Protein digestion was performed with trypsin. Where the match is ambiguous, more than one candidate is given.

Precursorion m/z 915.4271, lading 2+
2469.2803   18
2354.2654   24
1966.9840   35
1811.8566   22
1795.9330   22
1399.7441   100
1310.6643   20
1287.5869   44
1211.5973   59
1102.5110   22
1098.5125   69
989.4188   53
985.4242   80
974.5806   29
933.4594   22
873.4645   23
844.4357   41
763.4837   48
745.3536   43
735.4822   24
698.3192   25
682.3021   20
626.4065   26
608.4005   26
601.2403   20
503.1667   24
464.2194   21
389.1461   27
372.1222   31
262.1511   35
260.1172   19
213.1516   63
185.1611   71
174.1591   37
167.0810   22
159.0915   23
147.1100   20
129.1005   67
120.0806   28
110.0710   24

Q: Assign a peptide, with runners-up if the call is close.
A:
  QMEMVILGTEYAGEMK, probability 0.99

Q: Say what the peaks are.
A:
ion	m/z
y1-H2O	129.1005
y1	147.1100
b3-NH3	372.1222
b3	389.1461
y4	464.2194
b4-NH3	503.1667
b5-H2O	601.2403
y6	698.3192
y9	985.4242
y10	1098.5125
y11	1211.5973
y12	1310.6643
Another precursor seems to contribute: VLLSMGGAIGSYGFTDDK (2+, m/z 915.95): y6 682.3021, y9 989.4188, y10 1102.5110, y13 1287.5869